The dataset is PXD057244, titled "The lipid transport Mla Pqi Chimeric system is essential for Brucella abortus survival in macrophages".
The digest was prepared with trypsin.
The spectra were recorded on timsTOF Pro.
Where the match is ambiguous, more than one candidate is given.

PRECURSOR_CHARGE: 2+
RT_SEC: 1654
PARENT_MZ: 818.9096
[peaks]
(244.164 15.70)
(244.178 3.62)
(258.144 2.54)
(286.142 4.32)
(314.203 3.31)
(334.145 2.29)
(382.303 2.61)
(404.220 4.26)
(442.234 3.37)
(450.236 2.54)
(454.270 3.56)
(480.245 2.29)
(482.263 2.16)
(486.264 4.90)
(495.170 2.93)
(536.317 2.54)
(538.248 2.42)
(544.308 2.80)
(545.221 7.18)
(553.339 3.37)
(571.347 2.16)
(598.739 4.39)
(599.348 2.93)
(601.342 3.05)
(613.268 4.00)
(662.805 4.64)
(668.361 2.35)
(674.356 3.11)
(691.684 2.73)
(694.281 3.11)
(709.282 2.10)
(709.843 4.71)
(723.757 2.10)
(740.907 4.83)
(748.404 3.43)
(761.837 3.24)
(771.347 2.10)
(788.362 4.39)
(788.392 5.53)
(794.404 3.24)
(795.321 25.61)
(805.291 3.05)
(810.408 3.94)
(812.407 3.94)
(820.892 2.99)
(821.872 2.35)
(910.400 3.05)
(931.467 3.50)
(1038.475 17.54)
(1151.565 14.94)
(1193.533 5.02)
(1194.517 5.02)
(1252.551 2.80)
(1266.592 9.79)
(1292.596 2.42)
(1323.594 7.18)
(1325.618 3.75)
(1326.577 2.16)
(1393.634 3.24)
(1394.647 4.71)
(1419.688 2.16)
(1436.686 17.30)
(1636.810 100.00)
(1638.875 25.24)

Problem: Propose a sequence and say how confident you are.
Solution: TVLGDLSYDEKGDPK (99%)

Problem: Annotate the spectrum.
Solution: 244.16 = y2, 286.14 = int. LGD, 314.20 = b3, 486.26 = b5, 495.17 = int. SYDE, 544.31 = y5, 571.35 = a6, 599.35 = b6, 668.36 = b7-H2O, 709.84 = y13-H2O^2, 771.35 = y7-NH3, 788.39 = y7, 810.41 = p-NH3^2, 1038.48 = y9, 1151.57 = y10, 1266.59 = y11, 1323.59 = y12, 1393.63 = b13, 1394.65 = b13 13C, 1419.69 = y13-NH3, 1436.69 = y13, 1636.81 = p

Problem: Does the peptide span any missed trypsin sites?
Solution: missed=1; after K11.

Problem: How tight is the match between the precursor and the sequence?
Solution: The expected m/z is 818.9069, making the error +3.3 ppm.

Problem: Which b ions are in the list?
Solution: b3, b5, b6 and b13.

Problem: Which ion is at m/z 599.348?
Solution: The signal at m/z 599.348 corresponds to b6, namely the first 6 residues (TVLGDL), charge 1+.